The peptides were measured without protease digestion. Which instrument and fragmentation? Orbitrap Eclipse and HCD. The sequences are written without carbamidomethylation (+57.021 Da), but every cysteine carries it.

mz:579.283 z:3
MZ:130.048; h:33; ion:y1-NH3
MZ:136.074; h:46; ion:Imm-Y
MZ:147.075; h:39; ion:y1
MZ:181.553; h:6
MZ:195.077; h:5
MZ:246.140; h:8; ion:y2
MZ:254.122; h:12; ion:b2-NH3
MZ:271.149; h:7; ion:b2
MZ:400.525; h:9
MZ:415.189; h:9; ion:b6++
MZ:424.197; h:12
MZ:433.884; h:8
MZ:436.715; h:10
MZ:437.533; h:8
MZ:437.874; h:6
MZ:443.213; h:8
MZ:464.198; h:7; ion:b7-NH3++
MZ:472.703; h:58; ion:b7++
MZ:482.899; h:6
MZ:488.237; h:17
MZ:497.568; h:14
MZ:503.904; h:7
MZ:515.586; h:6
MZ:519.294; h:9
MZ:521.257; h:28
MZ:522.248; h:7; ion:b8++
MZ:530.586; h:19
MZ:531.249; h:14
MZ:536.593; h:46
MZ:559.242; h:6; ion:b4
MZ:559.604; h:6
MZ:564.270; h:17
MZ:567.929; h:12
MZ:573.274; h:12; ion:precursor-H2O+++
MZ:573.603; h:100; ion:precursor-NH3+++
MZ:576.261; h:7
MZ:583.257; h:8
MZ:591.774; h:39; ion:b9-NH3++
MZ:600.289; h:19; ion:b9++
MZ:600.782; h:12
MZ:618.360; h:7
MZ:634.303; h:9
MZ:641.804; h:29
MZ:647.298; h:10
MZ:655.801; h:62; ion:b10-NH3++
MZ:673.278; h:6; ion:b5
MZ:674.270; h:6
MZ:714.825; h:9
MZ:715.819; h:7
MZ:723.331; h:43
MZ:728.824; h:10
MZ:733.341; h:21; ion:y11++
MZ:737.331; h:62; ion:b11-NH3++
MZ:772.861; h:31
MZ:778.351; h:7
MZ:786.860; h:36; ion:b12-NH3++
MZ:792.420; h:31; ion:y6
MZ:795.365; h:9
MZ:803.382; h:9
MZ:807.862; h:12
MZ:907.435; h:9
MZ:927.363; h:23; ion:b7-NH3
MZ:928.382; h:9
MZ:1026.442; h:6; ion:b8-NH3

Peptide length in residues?
A total of 13 residues.

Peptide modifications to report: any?
Modifications to report: none.

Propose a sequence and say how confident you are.
NRCQNRDVRQYVQ
Est. probability: 99%

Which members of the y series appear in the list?
y1, y2, y6 and y11.

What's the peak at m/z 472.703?
That's b7++ at m/z 472.703, in other words the first 7 residues (NRCQNRD), charge 2+.

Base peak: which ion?
mz=573.603; ion=precursor-NH3+++; description=the whole peptide after loss of ammonia